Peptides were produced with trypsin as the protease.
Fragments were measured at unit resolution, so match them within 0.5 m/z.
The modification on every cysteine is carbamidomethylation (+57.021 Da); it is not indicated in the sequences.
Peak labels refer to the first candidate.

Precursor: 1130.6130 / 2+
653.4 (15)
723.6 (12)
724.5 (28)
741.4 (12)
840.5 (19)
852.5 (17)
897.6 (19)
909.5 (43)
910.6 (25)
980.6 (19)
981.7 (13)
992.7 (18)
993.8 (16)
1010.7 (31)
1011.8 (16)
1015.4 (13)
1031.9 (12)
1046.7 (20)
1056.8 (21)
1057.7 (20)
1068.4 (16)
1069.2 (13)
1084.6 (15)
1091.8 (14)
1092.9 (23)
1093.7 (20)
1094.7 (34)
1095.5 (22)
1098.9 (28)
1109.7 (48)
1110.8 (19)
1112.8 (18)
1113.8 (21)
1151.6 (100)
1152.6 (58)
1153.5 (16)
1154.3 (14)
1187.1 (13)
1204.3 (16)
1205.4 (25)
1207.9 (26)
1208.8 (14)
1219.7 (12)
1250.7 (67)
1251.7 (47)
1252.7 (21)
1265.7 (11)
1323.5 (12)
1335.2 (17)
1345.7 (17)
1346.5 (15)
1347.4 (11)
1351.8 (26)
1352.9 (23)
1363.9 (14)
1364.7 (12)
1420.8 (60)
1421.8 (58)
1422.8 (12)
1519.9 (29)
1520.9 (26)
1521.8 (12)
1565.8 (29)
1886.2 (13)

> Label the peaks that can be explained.
1151.6 y12+ | 1250.7 y13+ | 1420.8 y15+ | 1152.6 y12+ isotope | 1421.8 y15+ isotope | 1109.7 b11+ | 1251.7 y13+ isotope | 909.5 y9+ | 1094.7 y11+ | 1010.7 b10+ | 1519.9 y16+ | 724.5 y7+ or b7-NH3+ | 1351.8 b14+ | 1520.9 y16+ isotope | 910.6 y9+ isotope | 1352.9 b14+ isotope | 1095.5 y11+ isotope | 1110.8 b11+ isotope | 897.6 b9+ | 980.6 y10+ | 840.5 b8+ | 992.7 b10-H2O+ | 852.5 y8+ | 1345.7 y14-H2O+ | 1011.8 b10+ isotope | 653.4 y6+ | 1346.5 y14-H2O+ isotope | 1363.9 y14+ | 1091.8 b11-H2O+ | 981.7 y10+ isotope | 723.6 b7-H2O+ | 741.4 b7+ | 1364.7 y14+ isotope

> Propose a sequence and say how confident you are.
IINITSVVGIVGNAGQANYSAAK
Confidence: very strong

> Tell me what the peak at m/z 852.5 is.
m/z 852.5 is identified as y8+, representing the last 8 residues (QANYSAAK), charge 1+.

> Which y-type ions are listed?
y6, y8, y9, y10, y11, y12, y13, y14, y15 and y16.

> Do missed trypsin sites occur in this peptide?
The peptide contains none.

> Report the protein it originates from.
3-oxoacyl-[acyl-carrier-protein] reductase (CHLRE_03g172000v5, Q84X75), residues 211 to 233.